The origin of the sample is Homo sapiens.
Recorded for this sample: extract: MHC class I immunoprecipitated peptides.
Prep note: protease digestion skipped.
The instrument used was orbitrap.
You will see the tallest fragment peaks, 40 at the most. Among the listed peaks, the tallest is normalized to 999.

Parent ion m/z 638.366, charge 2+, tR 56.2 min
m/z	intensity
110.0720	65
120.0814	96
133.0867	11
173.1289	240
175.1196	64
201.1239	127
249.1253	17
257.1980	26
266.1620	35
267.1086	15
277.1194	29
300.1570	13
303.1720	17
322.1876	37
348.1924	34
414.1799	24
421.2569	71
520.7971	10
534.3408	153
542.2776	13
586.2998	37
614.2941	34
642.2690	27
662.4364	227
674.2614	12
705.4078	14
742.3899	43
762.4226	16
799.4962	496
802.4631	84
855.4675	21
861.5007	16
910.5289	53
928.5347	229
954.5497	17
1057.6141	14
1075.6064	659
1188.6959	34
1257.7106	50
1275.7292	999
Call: SIFEHKIVFR, confident
Modified residues: none
Theoretical neutral mass: 1274.7135 Da
Explained intensity: 93%
Taxon: Homo sapiens
Measured neutral mass: 1274.717 Da
Fragment assignments: 175.1196 -> y1 +R | 322.1876 -> y2 +F | 421.2569 -> y3 +V | 534.3408 -> y4 +I | 662.4364 -> y5 +K | 799.4962 -> y6 +H | 928.5347 -> y7 +E | 1075.6064 -> y8 +F | 1188.6959 -> y9 +I | 201.1239 -> b2 +SI | 348.1924 -> b3 +F | 614.2941 -> b5 +EH | 742.3899 -> b6 +K | 855.4675 -> b7 +I | 954.5497 -> b8 +V | 910.5289 -> y7-H2O | 173.1289 -> a2 | 586.2998 -> a5 | 1275.7292 -> precursor | 249.1253 -> int FE-CO | 266.1620 -> int HK | 267.1086 -> int EH | 277.1194 -> int FE | 414.1799 -> int FEH | 542.2776 -> int FEHK | 110.0720 -> imm(H) | 120.0814 -> imm(F)